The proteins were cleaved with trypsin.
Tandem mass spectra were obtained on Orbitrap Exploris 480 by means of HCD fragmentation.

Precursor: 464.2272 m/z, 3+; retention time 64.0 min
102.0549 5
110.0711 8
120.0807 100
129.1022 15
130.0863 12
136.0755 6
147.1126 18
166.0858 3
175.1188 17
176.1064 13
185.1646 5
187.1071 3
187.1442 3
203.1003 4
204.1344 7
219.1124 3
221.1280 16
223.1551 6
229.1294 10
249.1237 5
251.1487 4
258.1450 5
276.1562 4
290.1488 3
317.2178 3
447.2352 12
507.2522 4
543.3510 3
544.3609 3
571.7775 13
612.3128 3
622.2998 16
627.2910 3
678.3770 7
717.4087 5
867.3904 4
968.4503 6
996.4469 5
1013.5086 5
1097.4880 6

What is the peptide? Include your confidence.
FTESFREFAEK
Estimated probability: 99%
Also possible: n/a

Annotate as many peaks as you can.
102.0549 (Imm-E) | 120.0807 (Imm-F) | 129.1022 (y1-H2O) | 130.0863 (y1-NH3) | 147.1126 (y1) | 219.1124 (internal-FA) | 221.1280 (a2) | 249.1237 (b2) | 258.1450 (y2-H2O) | 276.1562 (y2) | 507.2522 (y8^2) | 571.7775 (y9^2) | 622.2998 (y10^2) | 1013.5086 (y8) | 1097.4880 (b9-H2O)

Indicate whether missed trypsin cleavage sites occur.
Total missed: 1 (after R6).

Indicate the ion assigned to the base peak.
m/z 120.0807 corresponds to Imm-F, i.e. the immonium ion of phenylalanine.

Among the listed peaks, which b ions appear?
b2.